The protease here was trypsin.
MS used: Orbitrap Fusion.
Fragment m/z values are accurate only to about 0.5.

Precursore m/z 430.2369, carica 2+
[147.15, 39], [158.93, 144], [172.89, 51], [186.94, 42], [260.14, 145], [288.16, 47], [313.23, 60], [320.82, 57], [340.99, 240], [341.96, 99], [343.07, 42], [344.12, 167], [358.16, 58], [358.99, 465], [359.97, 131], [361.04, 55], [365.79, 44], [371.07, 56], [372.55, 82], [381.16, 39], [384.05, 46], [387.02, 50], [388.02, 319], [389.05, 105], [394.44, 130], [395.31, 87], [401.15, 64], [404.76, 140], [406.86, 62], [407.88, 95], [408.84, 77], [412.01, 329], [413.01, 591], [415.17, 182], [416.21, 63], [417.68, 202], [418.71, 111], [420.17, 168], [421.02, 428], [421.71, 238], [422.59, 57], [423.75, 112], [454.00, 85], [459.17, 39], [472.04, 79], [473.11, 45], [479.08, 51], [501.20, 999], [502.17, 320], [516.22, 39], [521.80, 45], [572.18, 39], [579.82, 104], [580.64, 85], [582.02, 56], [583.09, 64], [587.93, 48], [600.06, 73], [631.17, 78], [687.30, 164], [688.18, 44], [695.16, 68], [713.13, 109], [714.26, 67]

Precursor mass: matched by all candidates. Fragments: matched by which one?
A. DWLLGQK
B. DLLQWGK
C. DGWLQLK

DGWLQLK, labeled C.

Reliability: very high, 99%
Annotated peaks: y4 501.20; b3 358.99; prec-H2O++ 421.02; y4 M+1 502.17; y3 388.02; b3-H2O 340.99; y5++ 344.12; y5 687.30; y2 260.14; imm(W) 158.93; b3 M+1 359.97; b6 713.13; y3 M+1 389.05; b4-H2O 454.00; y6++ 372.55; b4 472.04; b5 600.06; b6-H2O 695.16; b5-NH3 583.09; y3-NH3 371.07; b2 172.89; y5 M+1 688.18; a5 572.18